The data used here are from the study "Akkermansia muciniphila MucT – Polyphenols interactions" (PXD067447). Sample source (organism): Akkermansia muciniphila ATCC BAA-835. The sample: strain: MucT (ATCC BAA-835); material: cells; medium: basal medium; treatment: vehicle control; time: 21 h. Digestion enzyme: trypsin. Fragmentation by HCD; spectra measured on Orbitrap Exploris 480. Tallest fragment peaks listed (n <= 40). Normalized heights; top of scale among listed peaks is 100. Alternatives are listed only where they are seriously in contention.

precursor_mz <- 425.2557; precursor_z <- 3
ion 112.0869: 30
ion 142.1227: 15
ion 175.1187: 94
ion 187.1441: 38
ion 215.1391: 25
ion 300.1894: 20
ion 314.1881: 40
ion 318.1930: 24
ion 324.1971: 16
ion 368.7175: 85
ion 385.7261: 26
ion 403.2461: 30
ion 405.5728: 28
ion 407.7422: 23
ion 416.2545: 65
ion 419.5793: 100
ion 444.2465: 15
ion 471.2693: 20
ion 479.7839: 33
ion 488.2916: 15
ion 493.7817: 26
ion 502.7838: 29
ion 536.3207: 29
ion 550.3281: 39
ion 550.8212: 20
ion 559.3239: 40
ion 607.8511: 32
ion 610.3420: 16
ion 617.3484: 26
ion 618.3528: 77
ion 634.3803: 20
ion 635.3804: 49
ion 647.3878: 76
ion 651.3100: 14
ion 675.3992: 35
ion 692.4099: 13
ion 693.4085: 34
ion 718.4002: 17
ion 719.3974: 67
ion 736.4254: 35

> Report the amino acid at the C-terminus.
R, arginine.

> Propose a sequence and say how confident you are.
RLSNRPYVIR [99%]

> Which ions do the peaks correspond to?
175.1187 [y1] | 550.3281 [y4] | 647.3878 [y5] | 324.1971 [y5^2+] | 502.7838 [y8^2+] | 559.3239 [y9^2+] | 471.2693 [b4] | 314.1881 [b5^2+] | 444.2465 [b7^2+] | 493.7817 [b8^2+] | 550.8212 [y9-NH3^2+] | 610.3420 [b5-NH3] | 419.5793 [precursor-NH3^3+] | 112.0869 [R-NH3 immonium]

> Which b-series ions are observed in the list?
b4, b5, b7 and b8.